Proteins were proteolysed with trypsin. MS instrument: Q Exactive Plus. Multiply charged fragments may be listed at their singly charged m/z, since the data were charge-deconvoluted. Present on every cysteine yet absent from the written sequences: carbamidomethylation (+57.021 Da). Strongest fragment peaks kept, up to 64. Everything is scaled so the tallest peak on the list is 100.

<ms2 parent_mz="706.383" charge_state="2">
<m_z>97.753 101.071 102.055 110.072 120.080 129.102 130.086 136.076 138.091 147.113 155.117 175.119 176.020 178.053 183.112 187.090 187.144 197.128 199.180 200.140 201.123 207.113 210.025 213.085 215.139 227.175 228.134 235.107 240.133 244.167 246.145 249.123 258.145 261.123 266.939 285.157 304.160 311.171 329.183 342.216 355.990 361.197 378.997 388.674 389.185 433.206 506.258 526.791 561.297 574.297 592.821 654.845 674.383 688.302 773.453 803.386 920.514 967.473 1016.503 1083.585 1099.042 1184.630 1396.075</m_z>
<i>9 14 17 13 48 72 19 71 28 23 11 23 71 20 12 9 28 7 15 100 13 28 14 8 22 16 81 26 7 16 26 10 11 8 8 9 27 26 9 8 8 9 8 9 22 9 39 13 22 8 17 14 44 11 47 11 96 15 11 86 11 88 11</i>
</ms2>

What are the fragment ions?
175.119 → y1
304.160 → y2
433.206 → y3
561.297 → y4
674.383 → y5
773.453 → y6
920.514 → y7
1083.585 → y8
1184.630 → y9
592.821 → y9^2
228.134 → b2
329.183 → b3
311.171 → b3-H2O
200.140 → a2
187.144 → LT-CO internal
197.128 → LT-H2O internal
215.139 → LT internal
240.133 → KE-H2O internal
258.145 → KE internal
102.055 → E immonium
120.080 → F immonium
136.076 → Y immonium

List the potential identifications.
- NLTYFVIKEER, 99%